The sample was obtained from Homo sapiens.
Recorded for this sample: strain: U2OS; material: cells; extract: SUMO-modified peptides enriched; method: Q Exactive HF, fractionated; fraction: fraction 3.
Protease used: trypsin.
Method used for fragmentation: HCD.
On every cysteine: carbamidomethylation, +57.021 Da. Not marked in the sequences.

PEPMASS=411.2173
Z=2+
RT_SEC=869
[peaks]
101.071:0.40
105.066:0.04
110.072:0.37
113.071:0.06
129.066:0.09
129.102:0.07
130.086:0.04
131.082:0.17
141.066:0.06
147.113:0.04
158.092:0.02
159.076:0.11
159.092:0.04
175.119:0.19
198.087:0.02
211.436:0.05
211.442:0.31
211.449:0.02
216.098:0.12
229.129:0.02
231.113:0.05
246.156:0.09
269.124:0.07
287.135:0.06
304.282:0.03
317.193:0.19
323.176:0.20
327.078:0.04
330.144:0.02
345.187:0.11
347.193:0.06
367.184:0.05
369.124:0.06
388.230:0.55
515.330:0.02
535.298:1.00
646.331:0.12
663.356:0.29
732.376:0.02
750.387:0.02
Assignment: ASQFAAAR
Confidence: 99%
Formula: C35H56N12O11; Calculated mass: 820.4192 Da; Error: +1.1 ppm; Matched intensity: 68%; Protein's organism: Homo sapiens; Neutral mass: 820.420 Da
Fragment assignments: y5 (535.298), y4 (388.230), imm. Q (101.071), y6 (663.356), y3 (317.193), y1 (175.119), a2 (131.082), y6-NH3 (646.331), int(SQ) (216.098), b2 (159.076), y2 (246.156), b3-H2O (269.124), b3 (287.135), b2-H2O (141.066), y7-NH3²⁺ (367.184), y2-NH3 (229.129), y7 (750.387), y7-H2O (732.376), int(SQ-H2O) (198.087), y1-NH3 (158.092)